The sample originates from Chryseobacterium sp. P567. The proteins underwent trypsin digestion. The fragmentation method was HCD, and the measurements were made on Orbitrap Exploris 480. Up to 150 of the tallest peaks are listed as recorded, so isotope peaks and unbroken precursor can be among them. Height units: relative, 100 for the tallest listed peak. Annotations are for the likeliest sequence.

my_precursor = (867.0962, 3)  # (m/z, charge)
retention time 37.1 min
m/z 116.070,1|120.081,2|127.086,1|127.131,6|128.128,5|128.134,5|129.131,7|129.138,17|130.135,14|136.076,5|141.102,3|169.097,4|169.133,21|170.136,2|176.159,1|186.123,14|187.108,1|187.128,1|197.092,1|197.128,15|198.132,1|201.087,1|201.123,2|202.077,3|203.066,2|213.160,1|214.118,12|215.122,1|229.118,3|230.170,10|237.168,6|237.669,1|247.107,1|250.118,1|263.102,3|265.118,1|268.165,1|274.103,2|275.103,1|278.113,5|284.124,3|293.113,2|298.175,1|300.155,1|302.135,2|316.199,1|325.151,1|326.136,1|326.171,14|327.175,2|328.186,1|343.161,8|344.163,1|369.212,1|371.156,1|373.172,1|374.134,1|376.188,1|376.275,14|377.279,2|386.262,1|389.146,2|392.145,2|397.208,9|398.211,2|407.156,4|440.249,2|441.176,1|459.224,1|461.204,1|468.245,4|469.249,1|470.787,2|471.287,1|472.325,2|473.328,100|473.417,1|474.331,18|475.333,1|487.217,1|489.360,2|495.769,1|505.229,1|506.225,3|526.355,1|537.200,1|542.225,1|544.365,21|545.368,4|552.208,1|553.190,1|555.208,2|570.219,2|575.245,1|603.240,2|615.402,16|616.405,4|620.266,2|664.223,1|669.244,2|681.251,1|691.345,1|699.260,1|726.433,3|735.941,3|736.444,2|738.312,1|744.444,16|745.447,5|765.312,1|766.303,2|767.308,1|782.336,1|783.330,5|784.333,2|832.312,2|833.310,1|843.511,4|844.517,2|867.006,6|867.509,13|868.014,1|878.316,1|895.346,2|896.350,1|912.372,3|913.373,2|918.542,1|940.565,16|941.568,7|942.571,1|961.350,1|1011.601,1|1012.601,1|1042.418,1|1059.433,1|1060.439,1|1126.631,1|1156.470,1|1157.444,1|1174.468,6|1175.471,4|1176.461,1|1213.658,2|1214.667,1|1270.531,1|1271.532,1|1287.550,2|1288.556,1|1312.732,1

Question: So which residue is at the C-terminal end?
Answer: It is lysine (K).

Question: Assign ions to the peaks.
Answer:
  120.08 immonium F
  127.13 reporter ion
  128.13 reporter ion
  128.13 reporter ion
  129.13 reporter ion
  129.14 reporter ion
  130.14 reporter ion
  136.08 immonium Y
  141.10 internal AP-CO
  169.10 internal AP
  169.13 internal PV-CO
  170.14 internal PV-CO isotope
  186.12 a2
  187.11 internal VS
  187.13 a2 isotope
  197.09 b2-NH3
  197.13 internal PV
  198.13 internal PV isotope
  201.09 internal EA
  201.12 internal VE-CO
  203.07 internal SD
  213.16 internal IV
  214.12 b2
  215.12 b2 isotope
  229.12 internal VE
  230.17 intact tag
  237.17 y2++
  237.67 y2++ isotope
  250.12 internal YN-CO
  263.10 internal FD
  265.12 internal EY-CO
  268.17 internal APV
  274.10 internal SDA
  275.10 internal EY-H2O
  278.11 internal YN
  284.12 internal DAP
  293.11 internal EY
  300.16 internal VEA
  302.14 internal VSD
  325.15 b3-H2O
  326.14 b3-NH3
  326.17 internal PVE
  327.18 internal PVE isotope
  328.19 internal DIV
  343.16 b3
  344.16 b3 isotope
  371.16 internal SDAP
  373.17 internal VSDA
  374.13 internal EFD-H2O
  376.19 internal FDI
  376.28 y1
  377.28 y1 isotope
  389.15 internal EYN-H2O
  392.15 internal EFD
  397.21 internal APVE
  398.21 internal APVE isotope
  407.16 internal EYN
  441.18 internal YNY
  468.25 internal PVEAA
  469.25 internal PVEAA isotope
  470.79 y7++
  471.29 y7++ isotope
  473.33 y2
  474.33 y2 isotope
  475.33 y2 2nd isotope
  505.23 internal EFDI
  506.23 b4
  526.36 y3-H2O
  544.37 y3
  545.37 y3 isotope
  555.21 internal YEFD
  570.22 internal EYNY
  603.24 b5-NH3
  615.40 y4
  616.41 y4 isotope
  620.27 b5
  726.43 y5-H2O
  744.44 y5
  745.45 y5 isotope
  765.31 b6-H2O
  766.30 b6-NH3
  767.31 b6-NH3 isotope
  783.33 b6
  784.33 b6 isotope
  843.51 y6
  844.52 y6 isotope
  895.35 b7-NH3
  896.35 b7-NH3 isotope
  912.37 b7
  913.37 b7 isotope
  940.57 y7
  941.57 y7 isotope
  942.57 y7 2nd isotope
  1011.60 y8
  1012.60 y8 isotope
  1042.42 b8-NH3
  1059.43 b8
  1060.44 b8 isotope
  1126.63 y9
  1157.44 b9-NH3
  1174.47 b9
  1175.47 b9 isotope
  1213.66 y10
  1214.67 y10 isotope
  1270.53 b10-NH3
  1271.53 b10-NH3 isotope
  1287.55 b10
  1288.56 b10 isotope
  1312.73 y11

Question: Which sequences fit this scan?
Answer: NVEYNYEFDIVSDAPVEAAPK[TMT6plex], very high, 99%